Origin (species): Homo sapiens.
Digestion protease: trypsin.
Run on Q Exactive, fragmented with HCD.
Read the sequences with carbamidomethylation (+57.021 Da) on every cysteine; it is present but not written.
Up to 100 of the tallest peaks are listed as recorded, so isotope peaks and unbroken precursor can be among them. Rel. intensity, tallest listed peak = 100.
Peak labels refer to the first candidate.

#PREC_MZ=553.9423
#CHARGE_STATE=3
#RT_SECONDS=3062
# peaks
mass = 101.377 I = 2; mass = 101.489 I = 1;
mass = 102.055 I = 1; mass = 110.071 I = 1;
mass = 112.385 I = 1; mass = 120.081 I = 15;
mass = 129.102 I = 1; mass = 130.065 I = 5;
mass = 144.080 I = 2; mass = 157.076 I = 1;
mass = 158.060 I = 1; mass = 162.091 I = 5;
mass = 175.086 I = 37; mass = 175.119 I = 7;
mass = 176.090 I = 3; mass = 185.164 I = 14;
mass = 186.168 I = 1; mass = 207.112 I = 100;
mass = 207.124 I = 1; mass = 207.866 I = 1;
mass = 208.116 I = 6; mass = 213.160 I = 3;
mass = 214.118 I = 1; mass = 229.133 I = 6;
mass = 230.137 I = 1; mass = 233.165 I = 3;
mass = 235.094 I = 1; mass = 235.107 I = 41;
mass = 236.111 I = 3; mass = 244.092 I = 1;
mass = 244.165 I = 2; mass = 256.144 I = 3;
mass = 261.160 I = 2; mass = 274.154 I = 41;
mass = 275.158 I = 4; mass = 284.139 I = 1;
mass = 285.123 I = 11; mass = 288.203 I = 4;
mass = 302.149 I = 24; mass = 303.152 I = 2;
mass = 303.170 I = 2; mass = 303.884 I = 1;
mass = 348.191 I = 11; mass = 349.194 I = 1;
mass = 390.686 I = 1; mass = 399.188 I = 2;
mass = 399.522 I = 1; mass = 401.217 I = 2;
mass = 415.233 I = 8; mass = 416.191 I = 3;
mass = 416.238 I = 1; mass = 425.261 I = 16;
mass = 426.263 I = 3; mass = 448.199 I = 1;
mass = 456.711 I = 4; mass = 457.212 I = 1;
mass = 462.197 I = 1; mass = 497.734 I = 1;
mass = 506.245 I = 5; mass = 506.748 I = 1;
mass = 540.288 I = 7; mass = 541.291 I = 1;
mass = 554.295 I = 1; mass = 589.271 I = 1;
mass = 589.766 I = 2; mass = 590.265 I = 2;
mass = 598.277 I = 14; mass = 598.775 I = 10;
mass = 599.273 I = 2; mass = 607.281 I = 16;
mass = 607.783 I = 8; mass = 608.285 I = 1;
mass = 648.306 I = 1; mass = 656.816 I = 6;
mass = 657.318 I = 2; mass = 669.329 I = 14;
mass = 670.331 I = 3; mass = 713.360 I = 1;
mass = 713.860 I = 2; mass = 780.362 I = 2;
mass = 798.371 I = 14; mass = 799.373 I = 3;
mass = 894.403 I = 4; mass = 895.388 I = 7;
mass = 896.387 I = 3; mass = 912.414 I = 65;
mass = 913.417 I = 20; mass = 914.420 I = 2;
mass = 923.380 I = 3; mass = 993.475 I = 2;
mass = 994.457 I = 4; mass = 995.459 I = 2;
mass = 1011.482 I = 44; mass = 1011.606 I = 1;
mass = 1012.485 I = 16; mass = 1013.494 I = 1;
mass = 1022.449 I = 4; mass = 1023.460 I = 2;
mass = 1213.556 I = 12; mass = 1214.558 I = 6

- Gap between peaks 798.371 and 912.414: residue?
  Peak-to-peak difference 114.043; matches asparagine (N), residue mass 114.043.

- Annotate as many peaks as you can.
    175.119 y1 +R
  288.203 y2 +L
  425.261 y3 +H
  540.288 y4 +D
  669.329 y5 +E
  798.371 y6 +E
  912.414 y7 +N
  456.711 y7^2+
  1011.482 y8 +V
  506.245 y8^2+
  1213.556 y9 +W[+15.9949]
  607.281 y9^2+
  656.816 y10^2+ +V
  713.360 y11^2+ +L
  235.107 b2 +SF
  348.191 b3 +L
  780.362 y6-H2O
  390.686 y6-H2O^2+
  894.403 y7-H2O
  895.388 y7-NH3
  448.199 y7-NH3^2+
  993.475 y8-H2O
  994.457 y8-NH3
  497.734 y8-NH3^2+
  598.277 y9-H2O^2+
  648.306 y10-NH3^2+
  207.112 a2
  185.164 internal LV-CO
  213.160 internal LV
  214.118 internal VN
  233.165 internal FL-CO
  244.092 internal NE
  261.160 internal FL
  274.154 internal VW[+15.9949]-CO
  302.149 internal VW[+15.9949]
  401.217 internal VW[+15.9949]V
  415.233 internal LVW[+15.9949]
  416.191 internal W[+15.9949]VN
  102.055 immonium E
  110.071 immonium H
  120.081 immonium F
  186.168 internal LV-CO isotope
  208.116 a2 isotope
  236.111 b2 isotope
  275.158 internal VW[+15.9949]-CO isotope
  303.152 internal VW[+15.9949] isotope
  349.194 b3 isotope
  416.238 internal LVW[+15.9949] isotope
  426.263 y3 isotope
  457.212 y7^2+ isotope
  506.748 y8^2+ isotope
  541.291 y4 isotope
  598.775 y9-H2O^2+ isotope
  599.273 y9-H2O^2+ 2nd isotope
  607.783 y9^2+ isotope
  608.285 y9^2+ 2nd isotope
  657.318 y10^2+ isotope
  670.331 y5 isotope
  713.860 y11^2+ isotope
  799.373 y6 isotope
  896.387 y7-NH3 isotope
  913.417 y7 isotope
  914.420 y7 2nd isotope
  995.459 y8-NH3 isotope
  1012.485 y8 isotope
  1013.494 y8 2nd isotope
  1214.558 y9 isotope

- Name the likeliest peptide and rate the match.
  1) SFLVW[+15.9949]VNEEDHLR [90%]

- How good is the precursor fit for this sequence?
  From the calculated m/z, 553.9424, an error of -0.1 ppm follows.